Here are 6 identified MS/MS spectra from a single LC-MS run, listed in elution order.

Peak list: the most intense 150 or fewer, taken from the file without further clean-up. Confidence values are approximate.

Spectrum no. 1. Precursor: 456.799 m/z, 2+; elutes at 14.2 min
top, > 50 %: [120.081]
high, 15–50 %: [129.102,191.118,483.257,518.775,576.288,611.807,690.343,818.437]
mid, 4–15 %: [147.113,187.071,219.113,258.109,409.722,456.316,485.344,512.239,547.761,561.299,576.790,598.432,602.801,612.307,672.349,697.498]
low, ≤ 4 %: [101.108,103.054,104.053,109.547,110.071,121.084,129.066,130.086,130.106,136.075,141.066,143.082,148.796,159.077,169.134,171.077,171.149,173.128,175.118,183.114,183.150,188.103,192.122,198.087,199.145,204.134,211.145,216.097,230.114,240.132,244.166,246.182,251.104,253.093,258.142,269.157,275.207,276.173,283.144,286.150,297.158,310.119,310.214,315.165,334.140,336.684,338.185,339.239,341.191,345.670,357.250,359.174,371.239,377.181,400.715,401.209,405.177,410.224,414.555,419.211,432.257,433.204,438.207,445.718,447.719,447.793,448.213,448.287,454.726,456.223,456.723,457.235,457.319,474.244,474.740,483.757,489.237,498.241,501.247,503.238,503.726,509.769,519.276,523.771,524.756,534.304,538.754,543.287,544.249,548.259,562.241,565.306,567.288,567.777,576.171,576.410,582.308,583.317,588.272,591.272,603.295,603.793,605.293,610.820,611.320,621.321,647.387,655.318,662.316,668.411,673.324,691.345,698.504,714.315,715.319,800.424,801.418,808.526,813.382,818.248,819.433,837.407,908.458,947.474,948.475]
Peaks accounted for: 147.11 y1, 275.21 y2, 485.34 y4, 598.43 y5, 697.50 y6, 216.10 b2, 315.17 b3, 129.10 y1-18, 130.09 y1-17, 198.09 b2-18, 297.16 b3-18, 188.10 a2, 447.79 parent-18^2+, 448.29 parent-17^2+, 101.11 imm(K), 130.11 y1-18 M+1, 698.50 y6 M+1
Rank 1: NTVLPLKK
Confidence: 0.90
Monoisotopic mass: 911.5804 Da
Matched intensity: 11%
Bonds covered: 5 of 7
From protein: Heat shock protein 70 (Celly_2124, F0REX0)
Organism: Cellulophaga lytica
Stretches of unproven order: N1-T2, P5-L6

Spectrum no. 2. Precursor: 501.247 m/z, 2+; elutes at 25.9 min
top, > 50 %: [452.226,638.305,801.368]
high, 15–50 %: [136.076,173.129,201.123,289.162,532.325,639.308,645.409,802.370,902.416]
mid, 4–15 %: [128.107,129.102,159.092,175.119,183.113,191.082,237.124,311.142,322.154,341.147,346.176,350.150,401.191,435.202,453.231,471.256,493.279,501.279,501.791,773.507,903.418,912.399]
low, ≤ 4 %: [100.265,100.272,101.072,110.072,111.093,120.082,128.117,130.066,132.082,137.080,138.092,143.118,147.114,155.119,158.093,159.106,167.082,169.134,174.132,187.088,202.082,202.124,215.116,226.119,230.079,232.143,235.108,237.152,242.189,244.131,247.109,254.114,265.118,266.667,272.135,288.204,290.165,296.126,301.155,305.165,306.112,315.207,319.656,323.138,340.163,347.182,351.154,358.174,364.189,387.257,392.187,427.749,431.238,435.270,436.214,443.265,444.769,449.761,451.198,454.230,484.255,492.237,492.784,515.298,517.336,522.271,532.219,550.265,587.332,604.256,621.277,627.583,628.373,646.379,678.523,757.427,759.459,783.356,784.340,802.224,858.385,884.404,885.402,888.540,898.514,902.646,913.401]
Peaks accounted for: 175.12 y1, 232.14 y2, 289.16 y3, 452.23 y4, 638.31 y5, 319.66 y5^2+, 801.37 y6, 401.19 y6^2+, 902.42 y7, 201.12 b2, 364.19 b3, 550.27 b4, 158.09 y1-17, 215.12 y2-17, 272.14 y3-17, 435.20 y4-17, 621.28 y5-17, 311.14 y5-17^2+, 784.34 y6-17, 884.40 y7-18, 183.11 b2-18, 346.18 b3-18, 173.13 a2, 522.27 a4, 492.24 parent-18^2+, 237.12 TY-28 internal, 247.11 TY-18 internal, 265.12 TY internal, 322.15 YW-28 internal, 350.15 YW internal, 451.20 TYW internal, 136.08 imm(Y), 159.09 imm(W), 137.08 imm(Y) M+1, 174.13 a2 M+1, 202.12 b2 M+1, 290.17 y3 M+1, 347.18 b3-18 M+1, 351.15 YW internal M+1, 453.23 y4 M+1, 454.23 y4 M+2, 639.31 y5 M+1, 802.37 y6 M+1, 885.40 y7-18 M+1, 903.42 y7 M+1
Rank 1: VTYWYGGR
Confidence: 0.99
Monoisotopic mass: 1000.4767 Da
Matched intensity: 73%
Bonds covered: 7 of 7
From protein: Na(+)-translocating NADH-quinone reductase subunit F (nqrF, F0RB60)
Organism: Cellulophaga lytica
Stretches of unproven order: none
Probably mixed in: NDKLPLFR/2 at m/z 501.79, with 230.08 b2, 358.17 b3, 435.27 y3, 471.26 b4, 532.33 y4, 645.41 y5, 773.51 y6

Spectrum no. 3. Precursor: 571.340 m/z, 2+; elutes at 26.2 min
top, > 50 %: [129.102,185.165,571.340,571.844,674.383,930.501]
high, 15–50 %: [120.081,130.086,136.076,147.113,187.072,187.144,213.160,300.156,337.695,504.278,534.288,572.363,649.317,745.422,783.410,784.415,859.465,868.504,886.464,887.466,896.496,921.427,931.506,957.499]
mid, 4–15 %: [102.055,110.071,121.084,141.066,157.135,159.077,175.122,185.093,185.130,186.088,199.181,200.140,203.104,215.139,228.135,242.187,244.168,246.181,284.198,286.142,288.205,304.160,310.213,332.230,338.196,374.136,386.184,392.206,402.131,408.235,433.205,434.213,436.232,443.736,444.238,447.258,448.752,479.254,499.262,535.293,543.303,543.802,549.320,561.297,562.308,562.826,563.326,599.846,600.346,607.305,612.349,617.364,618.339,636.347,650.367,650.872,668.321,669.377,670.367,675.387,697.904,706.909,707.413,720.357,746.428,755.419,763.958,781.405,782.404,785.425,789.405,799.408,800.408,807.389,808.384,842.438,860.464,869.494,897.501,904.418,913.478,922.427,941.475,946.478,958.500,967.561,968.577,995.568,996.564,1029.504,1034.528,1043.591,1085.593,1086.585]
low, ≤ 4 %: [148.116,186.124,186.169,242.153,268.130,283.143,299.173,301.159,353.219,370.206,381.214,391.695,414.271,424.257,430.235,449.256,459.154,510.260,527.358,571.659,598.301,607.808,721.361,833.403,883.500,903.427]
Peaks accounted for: 147.11 y1, 246.18 y2, 386.18 b3, 499.26 b4, 612.35 b5, 669.38 b6, 783.41 b7, 392.21 b7^2+, 896.50 b8, 448.75 b8^2+, 995.57 b9, 129.10 y1-18, 130.09 y1-17, 967.56 y9-18, 755.42 a7, 868.50 a8, 562.83 parent-17^2+, 571.34 parent^2+, 148.12 y1 M+1, 449.26 b8^2+ M+1, 563.33 parent-17^2+ M+1, 571.84 parent^2+ M+1, 784.42 b7 M+1, 785.43 b7 M+2, 897.50 b8 M+1, 996.56 b9 M+1
Rank 1: RNDLIGNLVK
Confidence: 0.90
Monoisotopic mass: 1140.6615 Da
Matched intensity: 28%
Bonds covered: 7 of 9
From protein: LemA family protein (Celly_0696, F0RBR4)
Organism: Cellulophaga lytica
Stretches of unproven order: R1-D3
Probably mixed in: LANHLSYFTTTINSADSNGKK/4 at m/z 571.29, with 185.13 b2, 299.17 b3, 332.23 y3, 436.23 b4, 636.35 b6, 799.41 b7, 946.48 b8

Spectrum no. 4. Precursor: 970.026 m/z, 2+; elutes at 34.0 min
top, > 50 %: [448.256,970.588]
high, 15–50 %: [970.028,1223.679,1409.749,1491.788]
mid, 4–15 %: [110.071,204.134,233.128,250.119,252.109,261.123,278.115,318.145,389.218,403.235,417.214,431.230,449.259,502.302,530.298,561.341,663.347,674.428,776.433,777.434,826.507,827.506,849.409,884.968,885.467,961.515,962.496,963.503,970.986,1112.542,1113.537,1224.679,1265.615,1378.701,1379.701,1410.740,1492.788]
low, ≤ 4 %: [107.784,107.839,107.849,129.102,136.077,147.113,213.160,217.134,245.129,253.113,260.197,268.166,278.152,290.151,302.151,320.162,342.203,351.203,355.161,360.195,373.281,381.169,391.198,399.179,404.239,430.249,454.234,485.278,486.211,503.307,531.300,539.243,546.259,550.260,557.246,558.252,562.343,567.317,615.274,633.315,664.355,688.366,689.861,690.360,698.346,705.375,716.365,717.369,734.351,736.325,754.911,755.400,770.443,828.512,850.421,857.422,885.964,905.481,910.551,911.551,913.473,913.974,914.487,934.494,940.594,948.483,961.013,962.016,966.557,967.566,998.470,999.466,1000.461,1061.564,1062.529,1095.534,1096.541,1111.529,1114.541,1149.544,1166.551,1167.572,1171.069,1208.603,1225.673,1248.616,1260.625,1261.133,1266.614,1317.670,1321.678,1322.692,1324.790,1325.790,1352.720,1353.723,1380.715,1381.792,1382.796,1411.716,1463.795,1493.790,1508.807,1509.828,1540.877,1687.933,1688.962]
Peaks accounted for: 147.11 y1, 204.13 y2, 351.20 y3, 448.26 y4, 561.34 y5, 674.43 y6, 910.55 y8, 1223.68 y11, 1352.72 y12, 1409.75 y13, 705.38 y13^2+, 1508.81 y14, 754.91 y14^2+, 884.97 y16^2+, 913.47 y17^2+, 268.17 b3, 431.23 b4, 530.30 b5, 716.37 b7, 1166.55 b11, 1265.62 b12, 633.32 b12^2+, 1378.70 b13, 689.86 b13^2+, 1491.79 b14, 129.10 y1-18, 430.25 y4-18, 698.35 b7-18, 403.24 a4, 502.30 a5, 688.37 a7, 1463.80 a14, 961.01 parent-18^2+, 961.52 parent-17^2+, 213.16 VI internal, 217.13 PF-28 internal, 233.13 PY-28 internal, 245.13 PF internal, 261.12 PY internal, 302.15 PFG internal, 318.15 GPY internal, 320.16 YVG internal, 360.20 PYV internal, 417.21 GPYV internal, 546.26 PYVGE internal, 550.26 PTDHV internal, 663.35 PTDHVI internal, 110.07 imm(H), 136.08 imm(Y), 404.24 a4 M+1, 449.26 y4 M+1, 503.31 a5 M+1, 531.30 b5 M+1, 562.34 y5 M+1, 664.36 PTDHVI internal M+1, 690.36 b13^2+ M+1, 717.37 b7 M+1, 885.47 y16^2+ M+1, 885.96 y16^2+ M+2, 911.55 y8 M+1, 913.97 y17^2+ M+1, 962.02 parent-17^2+ M+1, 1224.68 y11 M+1, 1225.67 y11 M+2, 1266.61 b12 M+1, 1353.72 y12 M+1, 1379.70 b13 M+1, 1380.72 b13 M+2, 1410.74 y13 M+1, 1492.79 b14 M+1, 1493.79 b14 M+2
Rank 1: LGPYVGEPTDHVIIPFGK
Confidence: 0.99
Monoisotopic mass: 1938.0251 Da
Matched intensity: 51%
Bonds covered: 15 of 17
From protein: Putative GAF sensor protein (Celly_0774, F0RCC9)
Organism: Cellulophaga lytica
Stretches of unproven order: P8-D10

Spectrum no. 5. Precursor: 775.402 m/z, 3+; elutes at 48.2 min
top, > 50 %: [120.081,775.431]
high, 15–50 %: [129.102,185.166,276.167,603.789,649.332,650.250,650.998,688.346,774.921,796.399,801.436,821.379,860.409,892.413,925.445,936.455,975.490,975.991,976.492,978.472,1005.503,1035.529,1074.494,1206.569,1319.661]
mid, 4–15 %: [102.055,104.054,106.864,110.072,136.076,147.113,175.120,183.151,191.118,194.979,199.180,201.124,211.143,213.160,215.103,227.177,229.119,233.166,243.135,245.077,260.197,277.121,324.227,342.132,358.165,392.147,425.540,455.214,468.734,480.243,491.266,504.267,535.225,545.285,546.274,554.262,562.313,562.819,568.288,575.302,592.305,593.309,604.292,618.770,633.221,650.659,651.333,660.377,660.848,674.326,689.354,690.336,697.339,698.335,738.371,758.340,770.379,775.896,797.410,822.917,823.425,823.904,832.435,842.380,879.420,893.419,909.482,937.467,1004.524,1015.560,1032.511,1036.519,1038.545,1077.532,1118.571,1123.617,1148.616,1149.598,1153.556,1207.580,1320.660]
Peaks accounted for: 147.11 y1, 260.20 y2, 491.27 y4, 592.31 y5, 649.33 y6, 796.40 y7, 925.45 y8, 1038.55 y9, 1153.56 y10, 213.16 b2, 909.48 b8, 129.10 y1-18, 821.38 y14-18^2+, 185.17 a2, 324.23 IPI internal, 697.34 PIIEDE internal, 102.06 imm(E), 120.08 imm(F), 136.08 imm(Y), 593.31 y5 M+1
Rank 1: VIPIIEDEYVDLEFGTGC[+71.0371]LK
Confidence: 0.90
From protein: Valine--tRNA ligase (valS, F0RAM1)
Organism: Cellulophaga lytica

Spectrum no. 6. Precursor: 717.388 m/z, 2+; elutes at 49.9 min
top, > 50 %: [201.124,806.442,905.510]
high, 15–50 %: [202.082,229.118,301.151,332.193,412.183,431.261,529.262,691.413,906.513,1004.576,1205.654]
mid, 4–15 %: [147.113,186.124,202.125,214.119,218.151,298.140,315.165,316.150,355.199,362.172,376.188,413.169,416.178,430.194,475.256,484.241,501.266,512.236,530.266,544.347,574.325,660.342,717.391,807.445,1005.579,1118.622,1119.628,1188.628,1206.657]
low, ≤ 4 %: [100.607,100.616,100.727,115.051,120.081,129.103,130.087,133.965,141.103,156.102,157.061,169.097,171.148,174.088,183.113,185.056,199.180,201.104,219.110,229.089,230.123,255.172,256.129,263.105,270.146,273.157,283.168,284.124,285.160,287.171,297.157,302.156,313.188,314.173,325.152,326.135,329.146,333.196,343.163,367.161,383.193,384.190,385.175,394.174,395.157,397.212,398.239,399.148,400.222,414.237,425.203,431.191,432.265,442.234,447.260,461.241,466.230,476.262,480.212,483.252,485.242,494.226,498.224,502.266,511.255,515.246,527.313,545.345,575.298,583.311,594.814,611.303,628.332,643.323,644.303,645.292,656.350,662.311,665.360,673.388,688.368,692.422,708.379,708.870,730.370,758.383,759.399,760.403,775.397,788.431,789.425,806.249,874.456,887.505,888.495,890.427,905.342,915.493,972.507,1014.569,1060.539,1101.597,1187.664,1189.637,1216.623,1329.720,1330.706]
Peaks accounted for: 147.11 y1, 218.15 y2, 332.19 y3, 431.26 y4, 544.35 y5, 691.41 y6, 806.44 y7, 905.51 y8, 1004.58 y9, 1118.62 y10, 1205.65 y11, 229.12 b2, 316.15 b3, 430.19 b4, 529.26 b5, 628.33 b6, 890.43 b8, 1216.62 b11, 129.10 y1-18, 130.09 y1-17, 315.17 y3-17, 414.24 y4-17, 788.43 y7-18, 887.51 y8-18, 1101.60 y10-17, 1188.63 y11-17, 594.81 y11-17^2+, 298.14 b3-18, 412.18 b4-18, 413.17 b4-17, 511.26 b5-18, 512.24 b5-17, 611.30 b6-17, 201.12 a2, 501.27 a5, 708.38 parent-18^2+, 708.87 parent-17^2+, 717.39 parent^2+, 174.09 SN-28 internal, 186.12 NV-28 internal, 202.08 SN internal, 214.12 NV internal, 263.11 DF internal, 301.15 SNV internal, 313.19 NVV internal, 314.17 VVD internal, 362.17 VDF internal, 376.19 DFI internal, 398.24 IVNA internal, 400.22 SNVV internal, 461.24 VVDF internal, 475.26 VDFI internal, 120.08 imm(F), 202.13 a2 M+1, 230.12 b2 M+1, 302.16 SNV internal M+1, 333.20 y3 M+1, 432.27 y4 M+1, 476.26 VDFI internal M+1, 502.27 a5 M+1, 530.27 b5 M+1, 545.35 y5 M+1, 692.42 y6 M+1, 807.45 y7 M+1, 906.51 y8 M+1, 1005.58 y9 M+1, 1119.63 y10 M+1, 1189.64 y11-17 M+1, 1206.66 y11 M+1
Rank 1: DISNVVDFIVNAK
Confidence: 0.99
Monoisotopic mass: 1432.7562 Da
Matched intensity: 82%
Bonds covered: 11 of 12
From protein: Amidohydrolase 3 (Celly_0273, F0RH70)
Organism: Cellulophaga lytica
Stretches of unproven order: D1-I2

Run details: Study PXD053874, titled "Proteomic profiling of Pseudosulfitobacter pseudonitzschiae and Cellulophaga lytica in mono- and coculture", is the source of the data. Organisms in this study: Cellulophaga lytica and Pseudosulfitobacter pseudonitzschiae. The study examines how coculture on agar affects the proteomes of the marine bacteria Pseudosulfitobacter pseudonitzschiae SW and Cellulophaga lytica PlyA2, which interact through microbial hitchhiking. Monocultures of each strain and cocultures were grown on rich marine agar, with four biological replicate plates per condition, and analysed by label-free shotgun proteomics. Cells harvested from RMAR agar plates, lysed in SDS/DTT buffer by sonication, digested using protein aggregation capture on microparticles; nano-LC (nLC1000) Orbitrap Exploris 480 data-dependent MS/MS, label-free quantification with MaxQuant. Sample details: material: cells from agar colonies; medium: RMAR agar (1.2% agar). Proteolysis was carried out with trypsin. Spectra were acquired by HCD fragmentation; the instrument was Orbitrap Exploris 480.